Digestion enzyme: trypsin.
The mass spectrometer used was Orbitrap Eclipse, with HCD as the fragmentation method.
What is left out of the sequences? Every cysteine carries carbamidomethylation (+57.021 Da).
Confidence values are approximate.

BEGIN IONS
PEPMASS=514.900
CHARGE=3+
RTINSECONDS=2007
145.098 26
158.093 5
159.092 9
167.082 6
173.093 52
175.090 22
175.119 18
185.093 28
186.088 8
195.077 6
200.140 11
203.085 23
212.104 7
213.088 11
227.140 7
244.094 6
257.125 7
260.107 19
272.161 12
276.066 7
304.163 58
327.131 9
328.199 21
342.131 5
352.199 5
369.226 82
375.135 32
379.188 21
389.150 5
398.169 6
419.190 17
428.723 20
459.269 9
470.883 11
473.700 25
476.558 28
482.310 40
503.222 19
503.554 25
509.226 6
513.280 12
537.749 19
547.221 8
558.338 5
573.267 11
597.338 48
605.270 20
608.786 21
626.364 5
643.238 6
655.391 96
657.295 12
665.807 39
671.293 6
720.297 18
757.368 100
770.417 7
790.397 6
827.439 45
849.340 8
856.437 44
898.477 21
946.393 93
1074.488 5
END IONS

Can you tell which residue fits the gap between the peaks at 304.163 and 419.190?
Peak-to-peak difference 115.027; matches aspartate (D), residue mass 115.027.

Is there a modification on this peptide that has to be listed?
No, none to report.

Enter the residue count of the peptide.
It has 13 residues.

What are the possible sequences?
DPNAAKPEDWDER
Probability: 99%
Also possible: nothing close

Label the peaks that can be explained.
946.393 [y(7)], 304.163 [y(2)], 665.807 [y(11)^2+], 476.558 [y(12)^3+], 185.093 [a(2)], 473.700 [y(7)^2+], 608.786 [y(10)^2+], 605.270 [y(4)], 537.749 [y(8)^2+], 720.297 [y(5)], 175.119 [y(1)], 419.190 [y(3)], 657.295 [y(11)-NH3^2+], 573.267 [y(9)^2+], 213.088 [b(2)], 159.092 [Imm-W], 327.131 [b(3)], 849.340 [y(6)], 257.125 [int(NAA)], 398.169 [b(4)], 643.238 [int(PEDWD)], 195.077 [b(2)-H2O], 509.226 [precursor-NH3^3+], 1074.488 [y(8)], 342.131 [int(PED)], 158.093 [y(1)-NH3]